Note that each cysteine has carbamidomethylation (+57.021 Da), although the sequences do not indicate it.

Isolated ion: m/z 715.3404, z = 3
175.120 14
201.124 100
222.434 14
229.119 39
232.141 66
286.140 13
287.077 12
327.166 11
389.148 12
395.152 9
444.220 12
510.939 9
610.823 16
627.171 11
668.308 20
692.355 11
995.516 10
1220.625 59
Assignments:
y1 175.120
a2 201.124
b2 229.119
y2 232.141
b3 286.140
internal PQT 327.166
internal CEV 389.148
y4 444.220
y11++ 610.823
y6 668.308
y12++ 692.355
y9 995.516
y11 1220.625
Likeliest peptide: DLGSCEVYPQTLLHSPN[Deamidated]GR
Probability: 99%
Elemental formula: C91H142N26O32S
Explained intensity: 87%
Backbone bonds with an ion: 9 of 18
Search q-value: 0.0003
Taxon: Verticillium dahliae

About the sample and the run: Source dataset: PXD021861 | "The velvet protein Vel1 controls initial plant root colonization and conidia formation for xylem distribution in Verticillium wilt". Organism(s): Verticillium dahliae JR2. Experimental condition: strain: JR2; material: mycelium; medium: potato dextrose medium; time: 72 h growth; extract: GFP-Trap affinity pull-down. Peptides were produced with trypsin as the protease. Analysis was carried out on Q Exactive HF. Where isotope peaks gave a fragment's charge, it was converted to its singly charged m/z.